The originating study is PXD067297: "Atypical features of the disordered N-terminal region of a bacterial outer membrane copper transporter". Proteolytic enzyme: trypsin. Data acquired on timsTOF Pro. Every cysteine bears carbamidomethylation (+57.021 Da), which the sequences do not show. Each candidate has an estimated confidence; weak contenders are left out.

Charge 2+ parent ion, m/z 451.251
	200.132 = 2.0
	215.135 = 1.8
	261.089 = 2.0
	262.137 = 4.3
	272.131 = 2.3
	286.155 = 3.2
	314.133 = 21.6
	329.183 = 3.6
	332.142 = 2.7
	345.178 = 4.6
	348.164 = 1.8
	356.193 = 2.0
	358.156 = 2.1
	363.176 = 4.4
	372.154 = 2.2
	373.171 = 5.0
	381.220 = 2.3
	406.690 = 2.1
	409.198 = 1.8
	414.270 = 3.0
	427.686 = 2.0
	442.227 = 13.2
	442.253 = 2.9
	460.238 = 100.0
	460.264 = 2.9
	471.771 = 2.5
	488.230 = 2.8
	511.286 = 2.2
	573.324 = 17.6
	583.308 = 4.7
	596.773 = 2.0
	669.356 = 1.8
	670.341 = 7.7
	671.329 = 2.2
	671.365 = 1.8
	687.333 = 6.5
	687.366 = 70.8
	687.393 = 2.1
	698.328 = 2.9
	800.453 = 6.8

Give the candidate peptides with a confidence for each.
TINIPTDK
Assignment confidence: high, 99%

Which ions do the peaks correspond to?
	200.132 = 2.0 [unknown]
	215.135 = 1.8 [unknown]
	261.089 = 2.0 [unknown]
	262.137 = 4.3 [y2+]
	272.131 = 2.3 [unknown]
	286.155 = 3.2 [unknown]
	314.133 = 21.6 [internal PTD]
	329.183 = 3.6 [b3+]
	332.142 = 2.7 [unknown]
	345.178 = 4.6 [y3-H2O+]
	348.164 = 1.8 [unknown]
	356.193 = 2.0 [unknown]
	358.156 = 2.1 [unknown]
	363.176 = 4.4 [unknown]
	372.154 = 2.2 [unknown]
	373.171 = 5.0 [unknown]
	381.220 = 2.3 [unknown]
	406.690 = 2.1 [unknown]
	409.198 = 1.8 [unknown]
	414.270 = 3.0 [unknown]
	427.686 = 2.0 [unknown]
	442.227 = 13.2 [y4-H2O+]
	442.253 = 2.9 [prec-H2O++]
	460.238 = 100.0 [y4+]
	460.264 = 2.9 [unknown]
	471.771 = 2.5 [unknown]
	488.230 = 2.8 [unknown]
	511.286 = 2.2 [unknown]
	573.324 = 17.6 [y5+]
	583.308 = 4.7 [unknown]
	596.773 = 2.0 [unknown]
	669.356 = 1.8 [y6-H2O+]
	670.341 = 7.7 [y6-NH3+]
	671.329 = 2.2 [unknown]
	671.365 = 1.8 [unknown]
	687.333 = 6.5 [unknown]
	687.366 = 70.8 [y6+]
	687.393 = 2.1 [unknown]
	698.328 = 2.9 [unknown]
	800.453 = 6.8 [y7+]

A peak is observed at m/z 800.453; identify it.
The peak at m/z 800.453 comes from y7+, that is, the last 7 residues (INIPTDK), charge 1+.

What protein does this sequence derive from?
Polyribonucleotide nucleotidyltransferase (pnp, B8GWZ0), residues 559 to 566.